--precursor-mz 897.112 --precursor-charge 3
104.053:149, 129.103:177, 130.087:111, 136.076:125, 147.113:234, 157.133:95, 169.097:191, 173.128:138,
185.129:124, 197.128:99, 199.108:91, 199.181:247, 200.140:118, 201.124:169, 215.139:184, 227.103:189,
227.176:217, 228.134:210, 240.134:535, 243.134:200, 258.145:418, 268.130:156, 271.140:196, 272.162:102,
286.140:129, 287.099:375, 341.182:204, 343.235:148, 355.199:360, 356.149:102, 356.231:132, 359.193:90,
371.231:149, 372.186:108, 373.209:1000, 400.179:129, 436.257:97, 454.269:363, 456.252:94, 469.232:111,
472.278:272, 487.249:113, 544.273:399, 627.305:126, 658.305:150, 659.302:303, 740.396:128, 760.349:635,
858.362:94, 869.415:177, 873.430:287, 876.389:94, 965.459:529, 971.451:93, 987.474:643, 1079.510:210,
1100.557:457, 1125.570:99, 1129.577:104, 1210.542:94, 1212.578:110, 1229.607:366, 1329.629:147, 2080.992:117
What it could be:
1) VSALTPSTVASDMSIELNLTDGNPEK 0.99
Formula: C113H189N29O44S; Share of listed intensity explained: 73%; Backbone bonds with an ion: 14 of 25; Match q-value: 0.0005; Organism: Bacillus subtilis
Annotated peaks:
104.053:149 "imm(M)", 129.103:177 "y1-H2O", 130.087:111 "y1-NH3", 136.076:125 "?", 147.113:234 "y1", 157.133:95 "int(AL-CO)", 169.097:191 "b2-H2O", 173.128:138 "int(TV-CO)",
185.129:124 "int(AL)", 197.128:99 "int(LT-H2O)", 199.108:91 "int(TP)", 199.181:247 "?", 200.140:118 "int(LN-CO)", 201.124:169 "int(TV)", 215.139:184 "int(LT)", 227.103:189 "int(PE)",
227.176:217 "?", 228.134:210 "int(LN)", 240.134:535 "b3-H2O", 243.134:200 "int(IE)", 258.145:418 "b3", 268.130:156 "int(TPS-H2O)", 271.140:196 "?", 272.162:102 "int(SAL)",
286.140:129 "int(TPS)", 287.099:375 "int(DGN)", 341.182:204 "?", 343.235:148 "a4", 355.199:360 "y3-H2O", 356.149:102 "?", 356.231:132 "?", 359.193:90 "int(STVA)",
371.231:149 "b4", 372.186:108 "?", 373.209:1000 "y3", 400.179:129 "?", 436.257:97 "?", 454.269:363 "b5-H2O", 456.252:94 "?", 469.232:111 "?",
472.278:272 "b5", 487.249:113 "y4", 544.273:399 "y5", 627.305:126 "?", 658.305:150 "?", 659.302:303 "y6", 740.396:128 "?", 760.349:635 "y7",
858.362:94 "?", 869.415:177 "?", 873.430:287 "y8", 876.389:94 "?", 965.459:529 "?", 971.451:93 "?", 987.474:643 "y9", 1079.510:210 "?",
1100.557:457 "y10", 1125.570:99 "?", 1129.577:104 "b12", 1210.542:94 "?", 1212.578:110 "y11-NH3", 1229.607:366 "y11", 1329.629:147 "b14-H2O", 2080.992:117 "?"

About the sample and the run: Source organism: Bacillus subtilis subsp. subtilis str. 168. Experimental condition: strain: 168. Protease used: trypsin. Recorded on Q Exactive.